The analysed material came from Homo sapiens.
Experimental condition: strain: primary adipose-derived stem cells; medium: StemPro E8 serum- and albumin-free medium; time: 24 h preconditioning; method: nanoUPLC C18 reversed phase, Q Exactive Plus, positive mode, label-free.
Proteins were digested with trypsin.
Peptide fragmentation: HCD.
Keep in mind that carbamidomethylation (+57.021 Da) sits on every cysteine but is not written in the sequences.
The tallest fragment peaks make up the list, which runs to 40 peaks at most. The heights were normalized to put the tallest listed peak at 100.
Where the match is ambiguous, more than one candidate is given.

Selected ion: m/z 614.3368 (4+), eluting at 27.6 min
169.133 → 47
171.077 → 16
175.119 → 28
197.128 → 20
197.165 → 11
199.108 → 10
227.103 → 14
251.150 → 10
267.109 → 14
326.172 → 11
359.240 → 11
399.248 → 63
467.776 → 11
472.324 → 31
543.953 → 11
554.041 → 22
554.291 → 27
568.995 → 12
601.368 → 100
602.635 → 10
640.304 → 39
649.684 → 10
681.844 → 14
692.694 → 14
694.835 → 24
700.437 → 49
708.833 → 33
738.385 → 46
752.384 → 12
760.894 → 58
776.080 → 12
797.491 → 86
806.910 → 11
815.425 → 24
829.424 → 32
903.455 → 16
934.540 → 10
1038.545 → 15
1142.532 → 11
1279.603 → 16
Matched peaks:
* 175.119 = y_1 +R
* 359.240 = y_3 +LA
* 472.324 = y_4 +L
* 601.368 = y_5 +E
* 700.437 = y_6 +V
* 797.491 = y_7 +P
* 399.248 = y_7(2+)
* 934.540 = y_8 +H
* 467.776 = y_8(2+)
* 649.684 = y_17(3+)
* 1038.545 = y_18(2+) +E
* 692.694 = y_18(3+)
* 738.385 = y_19(3+) +H
* 554.041 = y_19(4+)
* 776.080 = y_20(3+) +I
* 760.894 = b_13(2+)
* 829.424 = b_14(2+) +H
* 752.384 = b_13-17(2+)
* 169.133 = internal PV-28
* 197.128 = internal PV
* 251.150 = internal IH
* 267.109 = internal HE
* 326.172 = internal PVE
* 554.291 = y_19(4+) iso1
Top hit: KIHENEKRLEAGDHPVELLAR (99%)
Elemental formula: C106H176N34O33
Calculated monoisotopic mass: 2453.3139 Da
Precursor mass error: +1.7 ppm
Bonds covered: 11 of 20
Protein match: SPARC (SPARC, P09486)
Organism: Homo sapiens
Residues whose order the peaks leave open: N5-D13, L19-A20